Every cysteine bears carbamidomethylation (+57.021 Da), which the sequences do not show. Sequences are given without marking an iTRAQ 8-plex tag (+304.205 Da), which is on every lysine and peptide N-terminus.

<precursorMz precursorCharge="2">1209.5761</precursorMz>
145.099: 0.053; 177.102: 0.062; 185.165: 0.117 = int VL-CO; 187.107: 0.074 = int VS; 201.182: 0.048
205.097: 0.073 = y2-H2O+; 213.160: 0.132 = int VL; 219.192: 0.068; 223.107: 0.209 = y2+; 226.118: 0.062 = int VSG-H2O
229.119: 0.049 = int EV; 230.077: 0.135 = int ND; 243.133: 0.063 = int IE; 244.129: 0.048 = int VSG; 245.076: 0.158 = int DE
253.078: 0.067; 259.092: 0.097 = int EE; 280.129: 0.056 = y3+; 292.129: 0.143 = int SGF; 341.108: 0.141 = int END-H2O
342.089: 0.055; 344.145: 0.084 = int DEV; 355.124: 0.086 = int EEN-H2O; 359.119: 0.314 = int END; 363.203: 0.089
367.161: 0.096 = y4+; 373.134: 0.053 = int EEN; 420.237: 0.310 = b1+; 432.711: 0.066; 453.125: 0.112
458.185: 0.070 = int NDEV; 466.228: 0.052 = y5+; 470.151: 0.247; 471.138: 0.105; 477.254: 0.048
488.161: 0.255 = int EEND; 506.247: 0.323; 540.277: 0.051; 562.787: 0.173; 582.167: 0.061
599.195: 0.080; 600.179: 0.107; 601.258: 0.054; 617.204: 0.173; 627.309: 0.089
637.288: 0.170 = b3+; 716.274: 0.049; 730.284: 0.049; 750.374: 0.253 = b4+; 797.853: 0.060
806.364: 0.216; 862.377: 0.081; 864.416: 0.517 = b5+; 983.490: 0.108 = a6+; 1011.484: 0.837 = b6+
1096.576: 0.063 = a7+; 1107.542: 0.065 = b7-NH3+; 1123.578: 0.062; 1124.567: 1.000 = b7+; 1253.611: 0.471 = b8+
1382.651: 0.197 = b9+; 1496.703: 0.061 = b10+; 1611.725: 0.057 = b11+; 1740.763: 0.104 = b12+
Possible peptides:
  DGCLNFIEENDEVLVSGFG: very strong
Formula: C98[13C]7H160N25[15N]O37S
Calculated mass: 2417.1364 Da
Error: +0.5 ppm
Intensity explained: 72%
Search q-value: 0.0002
Protein match: Small ribosomal subunit protein uS12 (C7M84_022711, A0A3R7MJ77)
Organism: Penaeus vannamei
Measured neutral mass: 2417.138 Da

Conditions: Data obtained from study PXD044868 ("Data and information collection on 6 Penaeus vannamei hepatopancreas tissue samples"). Species of origin: Penaeus vannamei. Sample conditions: material: hepatopancreas; treatment: white spot syndrome virus infection; time: 12 h post infection. Protein cleavage by trypsin. What were the spectra measured on? Q Exactive HF.